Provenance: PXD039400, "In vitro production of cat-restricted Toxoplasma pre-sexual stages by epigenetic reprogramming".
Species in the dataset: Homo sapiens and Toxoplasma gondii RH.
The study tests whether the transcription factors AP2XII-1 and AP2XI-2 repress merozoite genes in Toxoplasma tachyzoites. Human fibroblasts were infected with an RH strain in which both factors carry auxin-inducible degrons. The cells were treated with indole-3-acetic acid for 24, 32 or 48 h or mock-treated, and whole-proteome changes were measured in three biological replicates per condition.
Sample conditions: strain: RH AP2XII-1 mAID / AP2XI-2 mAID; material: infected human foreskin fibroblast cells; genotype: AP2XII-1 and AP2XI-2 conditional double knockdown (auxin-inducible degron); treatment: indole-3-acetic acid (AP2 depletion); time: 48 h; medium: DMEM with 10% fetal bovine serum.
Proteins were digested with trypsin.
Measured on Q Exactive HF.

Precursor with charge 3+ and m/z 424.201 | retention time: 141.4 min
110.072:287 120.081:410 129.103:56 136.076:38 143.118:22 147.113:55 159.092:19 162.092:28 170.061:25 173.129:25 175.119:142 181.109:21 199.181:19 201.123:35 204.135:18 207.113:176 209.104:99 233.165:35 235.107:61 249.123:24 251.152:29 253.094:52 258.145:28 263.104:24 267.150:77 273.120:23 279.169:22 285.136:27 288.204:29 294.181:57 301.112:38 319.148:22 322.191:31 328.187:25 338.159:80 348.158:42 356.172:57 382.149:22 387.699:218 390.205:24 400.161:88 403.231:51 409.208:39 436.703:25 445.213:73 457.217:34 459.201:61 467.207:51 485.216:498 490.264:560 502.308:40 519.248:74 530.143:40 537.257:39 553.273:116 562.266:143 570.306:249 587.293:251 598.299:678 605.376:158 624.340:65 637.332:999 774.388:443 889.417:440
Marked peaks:
175.12  y1 +R
403.23  y3 +LD
490.26  y4 +S
637.33  y5 +F
774.39  y6 +H
387.70  y6(2+)
889.42  y7 +D
445.21  y7(2+)
562.27  y9(2+) +SF
235.11  b2 +FS
273.12  y2-NH3
436.70  y7-NH3(2+)
207.11  a2
173.13  internal SL-CO
201.12  internal SL
253.09  internal DH
263.10  internal FD
285.14  internal HF
400.16  internal FDH
110.07  imm(H)
120.08  imm(F)
Call: FSFDHFSLDR, firm, 99%
Modifications: none
Backbone bonds with an ion: 8 of 9
Source protein: AGC kinase (BN1205_015230, V4ZMZ2)
Protein positions: 31-40
Measured neutral mass: 1269.581 Da
Residues whose order the peaks leave open: L8-D9